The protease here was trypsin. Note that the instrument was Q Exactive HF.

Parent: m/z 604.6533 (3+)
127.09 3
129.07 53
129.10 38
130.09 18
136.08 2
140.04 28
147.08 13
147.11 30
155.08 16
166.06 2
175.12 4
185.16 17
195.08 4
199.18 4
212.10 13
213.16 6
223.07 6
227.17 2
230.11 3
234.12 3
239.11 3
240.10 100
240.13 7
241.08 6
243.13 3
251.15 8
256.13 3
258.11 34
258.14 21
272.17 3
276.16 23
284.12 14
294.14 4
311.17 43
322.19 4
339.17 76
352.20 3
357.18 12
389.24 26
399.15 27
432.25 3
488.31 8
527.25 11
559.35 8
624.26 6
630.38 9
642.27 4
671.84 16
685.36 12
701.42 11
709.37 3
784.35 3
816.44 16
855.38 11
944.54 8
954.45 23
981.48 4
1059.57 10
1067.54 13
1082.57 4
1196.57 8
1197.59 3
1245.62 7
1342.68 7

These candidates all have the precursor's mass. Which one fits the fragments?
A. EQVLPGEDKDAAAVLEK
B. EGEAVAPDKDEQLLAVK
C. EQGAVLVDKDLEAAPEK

(A)

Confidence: near certain
Peak labels:
147.11 → y1
276.16 → y2
389.24 → y3
488.31 → y4
559.35 → y5
630.38 → y6
701.42 → y7
816.44 → y8
944.54 → y9
1059.57 → y10
1245.62 → y12
1342.68 → y13
671.84 → y13++
258.11 → b2
357.18 → b3
129.10 → y1-H2O
130.09 → y1-NH3
258.14 → y2-H2O
240.10 → b2-H2O
241.08 → b2-NH3
339.17 → b3-H2O
230.11 → a2
127.09 → int. PG-CO
155.08 → int. PG
185.16 → int. VL-CO
213.16 → int. VL
243.13 → int. LE
284.12 → int. PGE
399.15 → int. PGED
527.25 → int. PGEDK
642.27 → int. PGEDKD